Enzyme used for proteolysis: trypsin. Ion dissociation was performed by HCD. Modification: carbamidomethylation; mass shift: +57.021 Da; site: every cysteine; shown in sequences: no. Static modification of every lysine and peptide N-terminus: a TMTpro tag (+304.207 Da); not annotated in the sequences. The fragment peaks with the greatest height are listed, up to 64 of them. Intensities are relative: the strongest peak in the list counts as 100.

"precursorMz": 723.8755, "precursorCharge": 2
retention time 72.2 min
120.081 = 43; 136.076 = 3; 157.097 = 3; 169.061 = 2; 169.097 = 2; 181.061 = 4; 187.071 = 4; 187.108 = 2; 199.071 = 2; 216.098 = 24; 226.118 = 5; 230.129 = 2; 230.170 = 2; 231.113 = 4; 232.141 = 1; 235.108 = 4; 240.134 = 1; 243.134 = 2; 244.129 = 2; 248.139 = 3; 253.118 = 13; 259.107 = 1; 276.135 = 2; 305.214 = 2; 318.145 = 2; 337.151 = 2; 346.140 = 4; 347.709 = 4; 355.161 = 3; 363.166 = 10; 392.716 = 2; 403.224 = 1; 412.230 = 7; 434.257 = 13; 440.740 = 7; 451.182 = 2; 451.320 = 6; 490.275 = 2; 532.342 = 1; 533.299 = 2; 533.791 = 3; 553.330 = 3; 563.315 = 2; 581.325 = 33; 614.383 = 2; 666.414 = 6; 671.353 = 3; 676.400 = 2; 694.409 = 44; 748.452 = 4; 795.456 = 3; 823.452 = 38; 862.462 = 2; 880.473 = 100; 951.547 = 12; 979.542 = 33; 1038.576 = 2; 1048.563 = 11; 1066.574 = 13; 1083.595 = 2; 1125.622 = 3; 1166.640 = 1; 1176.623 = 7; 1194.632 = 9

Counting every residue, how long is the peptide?
Length: 10 residues.

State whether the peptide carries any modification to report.
None to report.

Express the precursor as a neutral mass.
It comes to 1445.736 Da, via (m/z − 1.00728) × 2.

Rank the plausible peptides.
1) EFIEGVSQFS (prob. 99%)

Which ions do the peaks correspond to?
y2 (253.118), b1 (434.257), b2 (581.325), b3 (694.409), b4 (823.452), b5 (880.473), b6 (979.542), b7 (1066.574), b8 (1194.632), y2-18 (235.108), y3-18 (363.166), y4-17 (451.182), b2-18 (563.315), b3-18 (676.400), b5-18 (862.462), b7-18 (1048.563), b8-18 (1176.623), a2 (553.330), a3 (666.414), a4 (795.456), a6 (951.547), a7 (1038.576), a8 (1166.640), internal-GV (157.097), internal-EG-18 (169.061), internal-VS-18 (169.097), internal-EG (187.071), internal-VS (187.108), internal-SQ (216.098), internal-GVS-18 (226.118), internal-IE (243.134), internal-GVS (244.129), internal-QF-28 (248.139), internal-QF (276.135), imm F (120.081), tag ion (305.214)

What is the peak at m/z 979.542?
Peak m/z 979.542 -> b6: the first 6 residues (EFIEGV), charge 1+.

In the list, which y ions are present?
y2.

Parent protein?
Calcineurin subunit B type 1 (Ppp3r1, Q63810), residues 74 to 83.